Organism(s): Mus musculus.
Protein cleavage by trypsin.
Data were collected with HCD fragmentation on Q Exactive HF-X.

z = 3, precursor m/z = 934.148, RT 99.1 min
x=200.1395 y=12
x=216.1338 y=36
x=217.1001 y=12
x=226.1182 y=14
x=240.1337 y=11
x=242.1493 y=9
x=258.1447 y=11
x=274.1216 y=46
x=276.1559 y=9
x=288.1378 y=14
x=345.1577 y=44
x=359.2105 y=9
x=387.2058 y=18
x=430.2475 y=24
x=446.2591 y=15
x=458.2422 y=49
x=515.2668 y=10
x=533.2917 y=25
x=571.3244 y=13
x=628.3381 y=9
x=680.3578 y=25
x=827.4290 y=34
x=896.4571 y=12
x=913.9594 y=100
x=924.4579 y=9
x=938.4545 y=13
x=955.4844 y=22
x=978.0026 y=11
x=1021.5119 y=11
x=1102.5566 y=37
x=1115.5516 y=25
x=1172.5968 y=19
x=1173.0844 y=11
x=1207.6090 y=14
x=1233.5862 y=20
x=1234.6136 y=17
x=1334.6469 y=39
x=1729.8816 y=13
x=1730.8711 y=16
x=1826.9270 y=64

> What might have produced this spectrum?
GICIALGMSKPPANITMFQFFSGIEK (99%)

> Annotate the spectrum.
- 216.13: int(SK)
- 217.10: int(IC)
- 242.15: int(ALG)
- 258.14: y2-H2O
- 274.12: b3
- 276.16: y2
- 288.14: int(CIA)
- 359.21: a4
- 387.21: b4
- 430.25: a5
- 446.26: y4
- 458.24: b5
- 533.29: y5
- 571.32: b6
- 628.34: b7
- 680.36: y6
- 827.43: y7
- 913.96: y16 2+
- 938.45: y8-NH3
- 955.48: y8
- 978.00: y17 2+
- 1021.51: y18 2+
- 1102.56: y9
- 1115.55: y20 2+
- 1207.61: y22 2+
- 1233.59: y10
- 1334.65: y11
- 1729.88: y15
- 1730.87: y15 isotope
- 1826.93: y16